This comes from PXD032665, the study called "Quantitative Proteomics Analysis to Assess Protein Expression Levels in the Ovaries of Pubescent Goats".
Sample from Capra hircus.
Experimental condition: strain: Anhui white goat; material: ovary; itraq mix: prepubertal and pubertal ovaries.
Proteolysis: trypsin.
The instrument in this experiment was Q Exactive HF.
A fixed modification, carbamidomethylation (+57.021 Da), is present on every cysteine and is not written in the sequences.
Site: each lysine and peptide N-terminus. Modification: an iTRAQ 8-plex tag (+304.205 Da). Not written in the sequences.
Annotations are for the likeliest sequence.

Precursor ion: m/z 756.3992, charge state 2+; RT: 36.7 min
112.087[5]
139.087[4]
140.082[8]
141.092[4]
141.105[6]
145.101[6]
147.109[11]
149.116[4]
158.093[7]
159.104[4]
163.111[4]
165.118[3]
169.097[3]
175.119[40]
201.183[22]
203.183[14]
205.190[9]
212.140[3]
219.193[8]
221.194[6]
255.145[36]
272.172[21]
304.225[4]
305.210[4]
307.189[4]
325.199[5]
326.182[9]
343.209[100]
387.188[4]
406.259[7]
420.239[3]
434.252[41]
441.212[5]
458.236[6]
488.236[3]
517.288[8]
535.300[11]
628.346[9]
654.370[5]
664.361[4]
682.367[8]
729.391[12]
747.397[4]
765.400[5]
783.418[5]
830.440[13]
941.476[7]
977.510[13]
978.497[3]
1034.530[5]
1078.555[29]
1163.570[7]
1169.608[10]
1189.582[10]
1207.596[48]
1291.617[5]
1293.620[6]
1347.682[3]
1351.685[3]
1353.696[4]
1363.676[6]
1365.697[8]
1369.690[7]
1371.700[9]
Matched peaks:
112.087	immonium R-NH3
158.093	y1-NH3
169.097	AP internal
175.119	y1
255.145	y2-NH3
272.172	y2
305.210	intact tag
325.199	y3-H2O
326.182	y3-NH3
343.209	y3
387.188	TGLD internal
406.259	a1
434.252	b1
441.212	y4-NH3
458.236	y4
517.288	b2-H2O
535.300	b2
628.346	y6
654.370	a3
664.361	b3-H2O
682.367	b3
729.391	y7
747.397	parent-H2O(2+)
765.400	b4-H2O
783.418	b4
830.440	y8
941.476	b6
977.510	y9
1078.555	y10
1169.608	b8
First choice: ETFTTGLDAPR - almost certain, 99%
Formula: C59[13C]7H106N17[15N]O22; Precursor error: -6.3 ppm; Intensity explained: 63%; Measured neutral mass: 1510.784 Da; Residues whose order the peaks leave open: none